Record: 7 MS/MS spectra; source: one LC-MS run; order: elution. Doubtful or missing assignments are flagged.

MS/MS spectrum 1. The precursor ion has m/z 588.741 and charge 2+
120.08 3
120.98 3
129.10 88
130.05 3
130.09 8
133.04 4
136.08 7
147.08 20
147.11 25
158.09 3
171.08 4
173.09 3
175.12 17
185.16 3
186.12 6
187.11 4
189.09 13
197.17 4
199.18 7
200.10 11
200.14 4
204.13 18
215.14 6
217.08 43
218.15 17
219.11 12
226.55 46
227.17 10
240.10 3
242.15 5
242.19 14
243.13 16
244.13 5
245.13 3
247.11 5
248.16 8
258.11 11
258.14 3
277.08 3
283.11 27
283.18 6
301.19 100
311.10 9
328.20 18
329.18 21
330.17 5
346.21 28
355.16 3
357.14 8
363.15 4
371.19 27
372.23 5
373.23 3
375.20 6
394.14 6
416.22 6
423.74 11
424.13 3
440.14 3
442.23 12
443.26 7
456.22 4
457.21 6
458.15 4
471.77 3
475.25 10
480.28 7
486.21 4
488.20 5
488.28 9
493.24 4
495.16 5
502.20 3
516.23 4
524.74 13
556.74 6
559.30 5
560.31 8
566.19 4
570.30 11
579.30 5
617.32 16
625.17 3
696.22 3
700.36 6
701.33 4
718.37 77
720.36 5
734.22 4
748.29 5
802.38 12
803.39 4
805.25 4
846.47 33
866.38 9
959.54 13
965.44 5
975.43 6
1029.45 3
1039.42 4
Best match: M(+15.99)YM(+31.99)EMAAPGK
Probability: 55%
Not ruled out: M(+15.99)YMEM(+31.99)AAPGK (30%)
Positional isomers that this scan does not fully resolve.
Explained peaks, assuming the first: y1-H2O+ (129.10) | y1-NH3+ (130.09) | immonium Y (136.08) | y1+ (147.11) | y2-H2O+ (186.12) | y2-NH3+ (187.11) | y2+ (204.13) | b2-CH4SO+ (247.11) | a2+ (283.11) | y3-H2O+ (283.18) | y3+ (301.19) | b2+ (311.10) | y4+ (372.23) | y5+ (443.26) | internal M(+31.99)EMA (495.16) | parent-CH4SO++ (556.74) | b5+ (734.22) | b6+ (805.25) | y8+ (866.38) | y9+ (1029.45)

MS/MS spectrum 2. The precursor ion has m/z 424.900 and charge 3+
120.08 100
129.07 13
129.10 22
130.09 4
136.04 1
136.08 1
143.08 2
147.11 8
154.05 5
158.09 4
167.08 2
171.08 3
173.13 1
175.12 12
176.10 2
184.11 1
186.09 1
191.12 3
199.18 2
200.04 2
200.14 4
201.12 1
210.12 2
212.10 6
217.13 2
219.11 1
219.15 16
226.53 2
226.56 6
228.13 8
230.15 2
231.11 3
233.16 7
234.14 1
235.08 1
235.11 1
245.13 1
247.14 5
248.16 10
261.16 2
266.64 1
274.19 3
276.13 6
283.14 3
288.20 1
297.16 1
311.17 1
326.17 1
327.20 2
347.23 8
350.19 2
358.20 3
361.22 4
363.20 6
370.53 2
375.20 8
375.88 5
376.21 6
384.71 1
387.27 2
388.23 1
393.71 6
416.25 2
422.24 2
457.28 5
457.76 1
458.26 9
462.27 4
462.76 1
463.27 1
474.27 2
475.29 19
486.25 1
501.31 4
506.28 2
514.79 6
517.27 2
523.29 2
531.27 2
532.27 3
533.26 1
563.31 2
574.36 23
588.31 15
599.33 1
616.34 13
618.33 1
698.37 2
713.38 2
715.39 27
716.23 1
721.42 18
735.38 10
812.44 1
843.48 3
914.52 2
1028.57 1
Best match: FPNAKPW(+15.99)QIR
Probability: 75%
Explained peaks: immonium F (120.08) | y1-NH3+ (158.09) | y1+ (175.12) | a2+ (217.13) | b2+ (245.13) | internal PNA (283.14) | y2+ (288.20) | y5++ (358.20) | y9+++ (375.88) | y9+++ M+1 (376.21) | y6++ (422.24) | y7++ (457.76) | y8-NH3++ (506.28) | y8++ (514.79) | y9++ (563.31) | y4+ (618.33) | y5-NH3+ (698.37) | y5+ (715.39) | y6+ (843.48) | y7+ (914.52) | y8+ (1028.57)

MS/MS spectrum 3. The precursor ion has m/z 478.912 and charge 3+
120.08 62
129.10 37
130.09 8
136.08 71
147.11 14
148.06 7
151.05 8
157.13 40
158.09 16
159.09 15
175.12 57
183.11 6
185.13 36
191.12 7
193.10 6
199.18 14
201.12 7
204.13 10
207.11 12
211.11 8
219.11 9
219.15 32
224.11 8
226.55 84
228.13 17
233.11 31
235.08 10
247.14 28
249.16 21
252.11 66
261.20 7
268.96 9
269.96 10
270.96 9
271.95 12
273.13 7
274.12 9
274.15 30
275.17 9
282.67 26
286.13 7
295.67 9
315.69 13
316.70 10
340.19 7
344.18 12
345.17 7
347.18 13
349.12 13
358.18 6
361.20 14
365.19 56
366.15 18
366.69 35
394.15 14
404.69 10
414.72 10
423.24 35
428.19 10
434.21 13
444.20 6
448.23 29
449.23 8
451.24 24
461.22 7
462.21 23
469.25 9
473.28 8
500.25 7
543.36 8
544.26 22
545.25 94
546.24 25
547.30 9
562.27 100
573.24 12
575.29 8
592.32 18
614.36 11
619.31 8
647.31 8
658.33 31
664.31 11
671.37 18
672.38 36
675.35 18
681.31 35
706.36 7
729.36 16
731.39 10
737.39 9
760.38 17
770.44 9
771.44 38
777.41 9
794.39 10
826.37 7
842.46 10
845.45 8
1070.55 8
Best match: INHNINALN(-17.03)SWR
Probability: 30%
Not ruled out: INHNIN(-17.03)ALNSWR (20%); INHN(-17.03)INALNSWR (10%)
Positional isomers that this scan does not fully resolve.
Explained peaks, assuming the first: y1-NH3+ (158.09) | immonium W (159.09) | y1+ (175.12) | b2-NH3+ (211.11) | b2+ (228.13) | y4++ (273.13) | y2-NH3+ (344.18) | b6-NH3++ (345.17) | b3-H2O+ (347.18) | y2+ (361.20) | b3+ (365.19) | internal NHN (366.15) | y3+ (448.23) | b4-H2O+ (461.22) | b4-NH3+ (462.21) | y4+ (545.25) | b5-NH3+ (575.29) | b5+ (592.32) | y5+ (658.33) | b6+ (706.36) | y6+ (729.36) | b7-NH3+ (760.38) | b7+ (777.41) | y7-NH3+ (826.37) | y9+ (1070.55)

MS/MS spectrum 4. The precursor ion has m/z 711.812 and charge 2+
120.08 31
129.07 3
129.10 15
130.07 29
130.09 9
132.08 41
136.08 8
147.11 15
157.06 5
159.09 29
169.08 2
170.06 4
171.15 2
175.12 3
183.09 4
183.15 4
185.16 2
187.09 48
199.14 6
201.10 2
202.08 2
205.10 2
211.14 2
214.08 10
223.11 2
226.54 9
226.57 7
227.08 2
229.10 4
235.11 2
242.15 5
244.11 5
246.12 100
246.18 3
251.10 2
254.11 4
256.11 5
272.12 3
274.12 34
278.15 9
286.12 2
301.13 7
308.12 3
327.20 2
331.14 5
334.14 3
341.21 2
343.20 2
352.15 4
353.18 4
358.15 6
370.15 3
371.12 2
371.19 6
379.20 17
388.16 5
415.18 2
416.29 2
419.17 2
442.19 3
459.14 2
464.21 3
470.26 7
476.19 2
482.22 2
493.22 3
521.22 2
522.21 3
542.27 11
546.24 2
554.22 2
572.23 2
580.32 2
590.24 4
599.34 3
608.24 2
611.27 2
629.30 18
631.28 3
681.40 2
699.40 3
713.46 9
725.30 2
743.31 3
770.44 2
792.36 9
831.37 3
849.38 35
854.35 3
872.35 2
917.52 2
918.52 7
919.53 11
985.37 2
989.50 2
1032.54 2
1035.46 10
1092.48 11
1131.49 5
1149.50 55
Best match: SWGGWGYSYTMK
Probability: 99%
PTMs: none | Molecular formula: C67H87N15O18S | Stretches of unproven order: S1-W2
Explained peaks: y1-H2O+ (129.10) | y1-NH3+ (130.09) | immonium Y (136.08) | y1+ (147.11) | immonium W (159.09) | internal YS-CO (223.11) | internal WG (244.11) | a2+ (246.12) | internal YS (251.10) | b2-H2O+ (256.11) | b2+ (274.12) | y2+ (278.15) | internal WGG (301.13) | internal GYS (308.12) | b3+ (331.14) | internal SYT-H2O (334.14) | internal SYT (352.15) | internal GGWG (358.15) | b4-H2O+ (370.15) | y3+ (379.20) | b4+ (388.16) | y4+ (542.27) | y5+ (629.30) | y6+ (792.36) | y7-H2O+ (831.37) | y7+ (849.38) | y8+ (1035.46) | y9+ (1092.48) | y10-H2O+ (1131.49) | y10+ (1149.50)

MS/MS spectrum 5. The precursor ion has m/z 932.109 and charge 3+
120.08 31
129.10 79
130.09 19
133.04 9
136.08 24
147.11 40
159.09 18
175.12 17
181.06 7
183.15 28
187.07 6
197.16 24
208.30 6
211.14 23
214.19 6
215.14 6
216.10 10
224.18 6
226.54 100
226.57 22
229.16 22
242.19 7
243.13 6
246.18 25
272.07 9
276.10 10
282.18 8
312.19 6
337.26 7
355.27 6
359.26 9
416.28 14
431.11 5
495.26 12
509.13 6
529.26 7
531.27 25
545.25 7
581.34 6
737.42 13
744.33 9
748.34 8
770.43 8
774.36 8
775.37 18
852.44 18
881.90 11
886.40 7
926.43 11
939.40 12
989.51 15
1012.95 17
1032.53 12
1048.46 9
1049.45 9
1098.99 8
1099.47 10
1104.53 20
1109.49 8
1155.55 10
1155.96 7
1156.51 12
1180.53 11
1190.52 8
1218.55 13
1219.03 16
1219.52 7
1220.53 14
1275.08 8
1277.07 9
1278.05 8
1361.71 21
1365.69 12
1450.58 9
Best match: KLLENTAFDFN(-17.03)GNGWDHDTGYGLVK
Probability: 35%
Not ruled out: KLLENTAFDFNGN(-17.03)GWDHDTGYGLVK (35%)
Positional isomers that this scan does not fully resolve.
Explained peaks, assuming the first: immonium F (120.08) | y1-H2O+ (129.10) | y1-NH3+ (130.09) | immonium Y (136.08) | y1+ (147.11) | immonium W (159.09) | a2+ (214.19) | internal LE-CO (215.14) | internal NT (216.10) | b2-H2O+ (224.18) | y2-NH3+ (229.16) | b2+ (242.19) | internal LE (243.13) | y2+ (246.18) | b3-H2O+ (337.26) | b3+ (355.27) | y3+ (359.26) | y4+ (416.28) | y9++ (495.26) | b5-NH3+ (581.34) | y7+ (737.42) | b14-NH3++ (744.33) | b7+ (770.43) | y8+ (852.44) | y16++ (881.90) | parent-NH3+++ (926.43) | y17++ (939.40) | y9+ (989.51) | y18++ (1012.95) | b9+ (1032.53) | y19++ (1048.46) | y20++ (1098.99) | b20-H2O++ (1099.47) | y10+ (1104.53) | b22++ (1218.55) | y22++ (1220.53) | b23++ (1275.08) | y23++ (1277.07)

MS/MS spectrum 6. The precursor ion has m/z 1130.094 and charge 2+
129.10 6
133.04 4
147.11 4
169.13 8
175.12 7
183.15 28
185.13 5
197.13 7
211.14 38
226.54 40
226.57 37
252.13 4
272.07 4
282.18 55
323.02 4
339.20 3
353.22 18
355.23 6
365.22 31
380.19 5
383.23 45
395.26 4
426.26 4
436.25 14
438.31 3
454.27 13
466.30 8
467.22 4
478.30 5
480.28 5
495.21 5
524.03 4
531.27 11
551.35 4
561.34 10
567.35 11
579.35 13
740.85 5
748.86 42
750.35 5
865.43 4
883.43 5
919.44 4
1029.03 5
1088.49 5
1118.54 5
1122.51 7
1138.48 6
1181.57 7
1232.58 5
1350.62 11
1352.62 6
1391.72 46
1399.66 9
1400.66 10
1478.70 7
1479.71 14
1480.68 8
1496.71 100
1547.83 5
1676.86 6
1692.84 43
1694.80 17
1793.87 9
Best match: AIPLATPVPPANSFW(+15.99)YNSAVK
Probability: 35%
Explained peaks: y1-H2O+ (129.10) | y1+ (147.11) | b2+ (185.13) | b3+ (282.18) | internal VPPA (365.22) | internal PLAT (383.23) | b4+ (395.26) | a5+ (438.31) | b5+ (466.30) | internal PLATP (480.28) | b6+ (567.35) | internal PLATPV (579.35) | y13++ (748.86) | y7-H2O+ (865.43) | y7+ (883.43) | y19-H2O++ (1029.03) | y12+ (1399.66) | y12+ M+1 (1400.66) | y13-H2O+ (1478.70) | y13-NH3+ (1479.71) | y13+ (1496.71) | y15+ (1692.84) | y16+ (1793.87)

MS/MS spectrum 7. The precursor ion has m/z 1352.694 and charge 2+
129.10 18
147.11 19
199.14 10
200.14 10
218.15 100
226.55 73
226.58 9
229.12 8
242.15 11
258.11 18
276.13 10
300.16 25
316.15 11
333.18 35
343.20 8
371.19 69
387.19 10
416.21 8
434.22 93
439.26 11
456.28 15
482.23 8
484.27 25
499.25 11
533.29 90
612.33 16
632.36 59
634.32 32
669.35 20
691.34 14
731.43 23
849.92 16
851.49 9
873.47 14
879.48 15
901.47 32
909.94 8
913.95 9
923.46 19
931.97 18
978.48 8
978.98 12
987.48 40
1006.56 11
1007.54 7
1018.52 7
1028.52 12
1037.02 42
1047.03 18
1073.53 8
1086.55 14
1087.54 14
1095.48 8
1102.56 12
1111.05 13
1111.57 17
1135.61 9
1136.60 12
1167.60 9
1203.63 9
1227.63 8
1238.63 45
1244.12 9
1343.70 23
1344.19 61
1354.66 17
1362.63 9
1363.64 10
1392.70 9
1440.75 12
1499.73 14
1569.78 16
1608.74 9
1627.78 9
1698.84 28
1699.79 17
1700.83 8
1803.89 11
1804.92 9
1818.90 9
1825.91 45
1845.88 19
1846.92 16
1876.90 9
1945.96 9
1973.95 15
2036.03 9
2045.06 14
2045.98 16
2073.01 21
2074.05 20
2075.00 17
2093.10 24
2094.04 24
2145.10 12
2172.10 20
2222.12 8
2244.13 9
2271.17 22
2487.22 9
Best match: LDAALQGPLPTQGGVEEFQVVVTDAK + a sodium ion in place of a proton (+21.982 Da) (site open)
Probability: 90%
Taxon: Fervidobacterium pennivorans
Explained peaks: y1-H2O+ (129.10) | y1+ (147.11) | internal VV (199.14) | y2-H2O+ (200.14) | y2+ (218.15) | b2+ (229.12) | internal LQ (242.15) | internal DAA (258.11) | internal FQ (276.13) | b3+ (300.16) | y3-NH3+ (316.15) | y3+ (333.18) | b4+ (371.19) | internal VTDA (387.19) | y4-H2O+ (416.21) | y4+ (434.22) | a5+ (456.28) | b5+ (484.27) | y5+ (533.29) | b6+ (612.33) | y6+ (632.36) | b7+ (669.35) | y7+ (731.43) | a9+ (851.49) | b9+ (879.48) | y9+ (1006.56) | y19++ (1018.52) | y20++ (1047.03) | y21-NH3++ (1102.56) | y21++ (1111.05) | y10+ (1135.61) | y22++ (1167.60) | y24++ (1238.63) | parent-H2O++ (1343.70) | parent-NH3++ (1344.19) | y14+ (1499.73) | b16+ (1569.78) | y15+ (1627.78) | b17+ (1698.84) | y17+ (1825.91) | b18+ (1845.88) | a19+ (1945.96) | b19+ (1973.95) | y19+ (2036.03) | b20+ (2073.01) | y20-H2O+ (2075.00) | b21+ (2172.10) | b22+ (2271.17) | b24+ (2487.22)

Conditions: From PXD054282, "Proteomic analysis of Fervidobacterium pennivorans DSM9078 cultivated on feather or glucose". Sampled organism(s): Fervidobacterium pennivorans DSM 9078. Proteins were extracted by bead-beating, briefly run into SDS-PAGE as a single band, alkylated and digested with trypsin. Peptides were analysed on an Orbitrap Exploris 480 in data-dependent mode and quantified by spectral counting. Experimental condition: strain: DSM 9078; genome: CP003260. enzyme=trypsin. Instrument of acquisition: Orbitrap Exploris 480.